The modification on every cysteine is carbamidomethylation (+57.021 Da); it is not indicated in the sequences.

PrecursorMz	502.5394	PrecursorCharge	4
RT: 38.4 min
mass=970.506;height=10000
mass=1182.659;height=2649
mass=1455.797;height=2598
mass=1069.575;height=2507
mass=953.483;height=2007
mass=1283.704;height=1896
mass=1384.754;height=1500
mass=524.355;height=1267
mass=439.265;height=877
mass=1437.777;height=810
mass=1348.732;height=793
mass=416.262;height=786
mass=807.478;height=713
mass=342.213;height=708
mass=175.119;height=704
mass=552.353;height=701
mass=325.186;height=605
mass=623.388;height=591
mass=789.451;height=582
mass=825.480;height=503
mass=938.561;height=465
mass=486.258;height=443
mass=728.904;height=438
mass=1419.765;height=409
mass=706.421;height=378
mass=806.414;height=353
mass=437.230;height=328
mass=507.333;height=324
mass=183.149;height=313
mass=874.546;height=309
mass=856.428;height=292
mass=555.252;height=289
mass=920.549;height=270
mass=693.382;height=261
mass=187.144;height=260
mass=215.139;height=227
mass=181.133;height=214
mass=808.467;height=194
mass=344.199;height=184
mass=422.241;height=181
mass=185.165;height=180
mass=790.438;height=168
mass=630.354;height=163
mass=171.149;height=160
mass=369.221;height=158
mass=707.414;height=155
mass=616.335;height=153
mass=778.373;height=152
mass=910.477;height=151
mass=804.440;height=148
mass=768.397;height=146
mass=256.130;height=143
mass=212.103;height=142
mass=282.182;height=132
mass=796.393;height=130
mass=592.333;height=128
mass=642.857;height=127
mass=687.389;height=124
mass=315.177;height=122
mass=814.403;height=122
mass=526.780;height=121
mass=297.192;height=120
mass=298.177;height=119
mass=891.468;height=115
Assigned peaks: 175.119 = y1; 416.262 = y3; 687.389 = y5; 344.199 = y5++; 437.230 = y7++; 970.506 = y8; 1069.575 = y9; 1182.659 = y10; 1283.704 = y11; 1384.754 = y12; 1455.797 = y13; 342.213 = b3; 439.265 = b4; 552.353 = b5; 623.388 = b6; 825.480 = b8; 938.561 = b9; 856.428 = y7-NH3; 953.483 = y8-NH3; 526.780 = y9-NH3++; 1437.777 = y13-H2O; 325.186 = b3-NH3; 422.241 = b4-NH3; 706.421 = b7-H2O; 707.414 = b7-NH3; 807.478 = b8-H2O; 920.549 = b9-H2O; 524.355 = a5; 187.144 = TL-CO internal; 212.103 = NP internal; 215.139 = TL internal; 282.182 = PIA internal; 555.252 = PGERD internal
Likeliest peptide: KVNPIATTLVPGERDQLR (confidence 0.99)
PTMs: none | Chemical formula: C87H151N27O27 | Precursor error: +0.6 ppm | Backbone bonds with an ion: 12 of 17 | From protein: Chalcone isomerase domain-containing protein (SMACR_03921, A0A8S8ZZH1) | Position in protein: 210-227 | Precursor neutral mass: 2006.128 Da | Residues whose order the peaks leave open: K1-N3, G12-E13, R14-D15, Q16-L17

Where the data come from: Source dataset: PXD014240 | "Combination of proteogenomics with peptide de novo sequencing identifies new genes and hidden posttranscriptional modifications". The sample comes from Sordaria macrospora. Experimental condition: strain: R19027 (wild type); genotype: wild type; genome: PRJNA391581; material: mycelium; time: 7 days; medium: BMM liquid medium; method: trypsin digestion, pH 8. The peptides result from digestion with trypsin.